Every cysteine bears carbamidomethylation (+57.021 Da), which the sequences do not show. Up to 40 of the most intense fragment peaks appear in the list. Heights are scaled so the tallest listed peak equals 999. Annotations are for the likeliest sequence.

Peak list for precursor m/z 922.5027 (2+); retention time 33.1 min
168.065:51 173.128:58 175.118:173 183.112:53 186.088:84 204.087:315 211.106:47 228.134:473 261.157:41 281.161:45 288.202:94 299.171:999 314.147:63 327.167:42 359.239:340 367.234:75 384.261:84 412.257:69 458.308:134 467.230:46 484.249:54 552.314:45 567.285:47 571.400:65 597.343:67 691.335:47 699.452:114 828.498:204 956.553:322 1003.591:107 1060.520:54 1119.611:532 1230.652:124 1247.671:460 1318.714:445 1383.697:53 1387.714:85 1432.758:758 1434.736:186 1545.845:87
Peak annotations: 175.118 y1, 288.202 y2, 359.239 y3, 458.308 y4, 571.400 y5, 699.452 y6, 828.498 y7, 956.553 y8, 1119.611 y9, 1247.671 y10, 1318.714 y11, 1432.758 y12, 1545.845 y13, 228.134 b2, 299.171 b3, 412.257 b4, 597.343 b6, 1230.652 y10-NH3, 211.106 b2-NH3, 281.161 b3-H2O, 384.261 a4, 186.088 int. NA, 314.147 int. NAQ
Rank 1: INAINAQYQEQLVALR
Reliability: 0.99
Modifications: none
Elemental formula: C81H134N24O25
Calculated mass: 1842.9952 Da
Mass error: -2.4 ppm
Share of listed intensity explained: 81%
Cleavages seen: 14 of 15
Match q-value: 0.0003
Observed mass: 1842.991 Da

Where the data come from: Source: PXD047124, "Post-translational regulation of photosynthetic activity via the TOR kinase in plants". The sample material stems from Nicotiana benthamiana. The study asks how TOR kinase regulates the chloroplast ppGpp synthase RSH3. Proteomic runs in Nicotiana benthamiana leaves test proximity labelling of proteins by TurboID-LST8 against a TurboID-YFP control (with or without co-expressed RSH3-GFP, 30 min or 2 h biotin). They also map phosphosites on immunoprecipitated RSH3 N-terminal region-GFP after TOR inhibition with AZD-8055 or a mock control. The sample: material: leaf. Proteolysis was carried out with trypsin. Spectra were acquired by HCD fragmentation; the instrument was Q Exactive.